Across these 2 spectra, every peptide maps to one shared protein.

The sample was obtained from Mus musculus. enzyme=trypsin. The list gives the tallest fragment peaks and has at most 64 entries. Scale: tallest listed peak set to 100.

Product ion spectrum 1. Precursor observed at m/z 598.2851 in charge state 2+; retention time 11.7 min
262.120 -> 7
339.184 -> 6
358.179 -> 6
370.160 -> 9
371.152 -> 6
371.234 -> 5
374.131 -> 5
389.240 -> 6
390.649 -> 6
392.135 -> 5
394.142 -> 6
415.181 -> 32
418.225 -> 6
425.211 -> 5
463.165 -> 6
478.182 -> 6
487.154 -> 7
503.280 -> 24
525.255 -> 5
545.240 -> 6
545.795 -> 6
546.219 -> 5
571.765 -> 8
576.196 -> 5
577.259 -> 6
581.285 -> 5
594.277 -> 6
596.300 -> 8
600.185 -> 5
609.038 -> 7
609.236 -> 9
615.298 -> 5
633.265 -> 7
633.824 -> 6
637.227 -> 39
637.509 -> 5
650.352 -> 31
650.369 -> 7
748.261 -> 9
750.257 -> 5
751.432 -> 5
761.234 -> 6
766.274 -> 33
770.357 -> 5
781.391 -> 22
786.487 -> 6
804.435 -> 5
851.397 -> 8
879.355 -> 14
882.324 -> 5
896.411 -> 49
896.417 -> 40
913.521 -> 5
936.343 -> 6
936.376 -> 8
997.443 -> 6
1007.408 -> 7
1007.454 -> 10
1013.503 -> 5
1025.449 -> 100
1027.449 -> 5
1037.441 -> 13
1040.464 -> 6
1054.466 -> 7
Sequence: (cam)-IEDMFNEIK
Confidence in the match: 0.90
Explained peaks:
262.120 -> 7 (n/a)
339.184 -> 6 (n/a)
358.179 -> 6 (n/a)
370.160 -> 9 (n/a)
371.152 -> 6 (n/a)
371.234 -> 5 (y3-H2O+)
374.131 -> 5 (n/a)
389.240 -> 6 (y3+)
390.649 -> 6 (n/a)
392.135 -> 5 (n/a)
394.142 -> 6 (int. DMF)
415.181 -> 32 (b3+)
418.225 -> 6 (n/a)
425.211 -> 5 (n/a)
463.165 -> 6 (n/a)
478.182 -> 6 (n/a)
487.154 -> 7 (n/a)
503.280 -> 24 (y4+)
525.255 -> 5 (n/a)
545.240 -> 6 (n/a)
545.795 -> 6 (n/a)
546.219 -> 5 (b4+)
571.765 -> 8 (n/a)
576.196 -> 5 (n/a)
577.259 -> 6 (n/a)
581.285 -> 5 (n/a)
594.277 -> 6 (n/a)
596.300 -> 8 (n/a)
600.185 -> 5 (n/a)
609.038 -> 7 (n/a)
609.236 -> 9 (n/a)
615.298 -> 5 (n/a)
633.265 -> 7 (n/a)
633.824 -> 6 (n/a)
637.227 -> 39 (n/a)
637.509 -> 5 (n/a)
650.352 -> 31 (y5+)
650.369 -> 7 (n/a)
748.261 -> 9 (n/a)
750.257 -> 5 (n/a)
751.432 -> 5 (n/a)
761.234 -> 6 (n/a)
766.274 -> 33 (n/a)
770.357 -> 5 (n/a)
781.391 -> 22 (y6+)
786.487 -> 6 (n/a)
804.435 -> 5 (n/a)
851.397 -> 8 (n/a)
879.355 -> 14 (n/a)
882.324 -> 5 (n/a)
896.411 -> 49 (n/a)
896.417 -> 40 (y7+)
913.521 -> 5 (n/a)
936.343 -> 6 (n/a)
936.376 -> 8 (b7+)
997.443 -> 6 (n/a)
1007.408 -> 7 (n/a)
1007.454 -> 10 (y8-H2O+)
1013.503 -> 5 (n/a)
1025.449 -> 100 (y8+)
1027.449 -> 5 (n/a)
1037.441 -> 13 (n/a)
1040.464 -> 6 (n/a)
1054.466 -> 7 (n/a)

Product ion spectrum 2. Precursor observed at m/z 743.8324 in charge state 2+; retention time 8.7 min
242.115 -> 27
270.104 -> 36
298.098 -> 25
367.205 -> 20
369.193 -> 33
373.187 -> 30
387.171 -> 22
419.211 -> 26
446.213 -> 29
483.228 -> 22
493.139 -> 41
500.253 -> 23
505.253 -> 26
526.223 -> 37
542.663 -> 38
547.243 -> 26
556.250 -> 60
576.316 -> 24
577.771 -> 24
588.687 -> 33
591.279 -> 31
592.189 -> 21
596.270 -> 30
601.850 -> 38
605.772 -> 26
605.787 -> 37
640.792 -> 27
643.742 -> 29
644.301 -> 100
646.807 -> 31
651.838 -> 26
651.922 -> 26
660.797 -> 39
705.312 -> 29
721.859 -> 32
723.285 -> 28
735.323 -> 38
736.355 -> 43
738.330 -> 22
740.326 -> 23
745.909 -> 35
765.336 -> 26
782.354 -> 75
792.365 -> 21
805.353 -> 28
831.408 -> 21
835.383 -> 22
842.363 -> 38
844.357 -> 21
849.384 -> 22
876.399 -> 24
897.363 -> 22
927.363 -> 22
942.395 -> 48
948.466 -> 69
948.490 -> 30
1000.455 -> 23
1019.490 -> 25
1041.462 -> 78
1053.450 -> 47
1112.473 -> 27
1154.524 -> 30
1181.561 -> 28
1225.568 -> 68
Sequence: TC(cam)AIVC(cam)HPNGVAGM
Confidence in the match: 0.99
Explained peaks:
242.115 -> 27 (n/a)
270.104 -> 36 (n/a)
298.098 -> 25 (n/a)
367.205 -> 20 (n/a)
369.193 -> 33 (n/a)
373.187 -> 30 (int. IVC(cam))
387.171 -> 22 (n/a)
419.211 -> 26 (n/a)
446.213 -> 29 (b4+)
483.228 -> 22 (n/a)
493.139 -> 41 (n/a)
500.253 -> 23 (n/a)
505.253 -> 26 (n/a)
526.223 -> 37 (n/a)
542.663 -> 38 (n/a)
547.243 -> 26 (n/a)
556.250 -> 60 (n/a)
576.316 -> 24 (n/a)
577.771 -> 24 (y11++)
588.687 -> 33 (n/a)
591.279 -> 31 (n/a)
592.189 -> 21 (n/a)
596.270 -> 30 (b11-H2O++)
601.850 -> 38 (n/a)
605.772 -> 26 (n/a)
605.787 -> 37 (n/a)
640.792 -> 27 (b12++)
643.742 -> 29 (n/a)
644.301 -> 100 (n/a)
646.807 -> 31 (n/a)
651.838 -> 26 (n/a)
651.922 -> 26 (n/a)
660.797 -> 39 (b13-NH3++)
705.312 -> 29 (b6+)
721.859 -> 32 (n/a)
723.285 -> 28 (n/a)
735.323 -> 38 (p-NH3++)
736.355 -> 43 (n/a)
738.330 -> 22 (n/a)
740.326 -> 23 (n/a)
745.909 -> 35 (n/a)
765.336 -> 26 (y8-NH3+)
782.354 -> 75 (y8+)
792.365 -> 21 (n/a)
805.353 -> 28 (n/a)
831.408 -> 21 (n/a)
835.383 -> 22 (n/a)
842.363 -> 38 (b7+)
844.357 -> 21 (n/a)
849.384 -> 22 (n/a)
876.399 -> 24 (n/a)
897.363 -> 22 (n/a)
927.363 -> 22 (n/a)
942.395 -> 48 (y9+)
948.466 -> 69 (n/a)
948.490 -> 30 (n/a)
1000.455 -> 23 (n/a)
1019.490 -> 25 (n/a)
1041.462 -> 78 (y10+)
1053.450 -> 47 (b9+)
1112.473 -> 27 (n/a)
1154.524 -> 30 (y11+)
1181.561 -> 28 (n/a)
1225.568 -> 68 (y12+)

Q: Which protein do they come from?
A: Cilia- and flagella-associated protein 251 (Cfap251, E9Q743).

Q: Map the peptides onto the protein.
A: TCAIVCHPNGVAGM (1034-1047), IEDMFNEIK (1153-1161).

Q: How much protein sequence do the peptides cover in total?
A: The peptides include 23 of the 1299 residues of the protein (2%).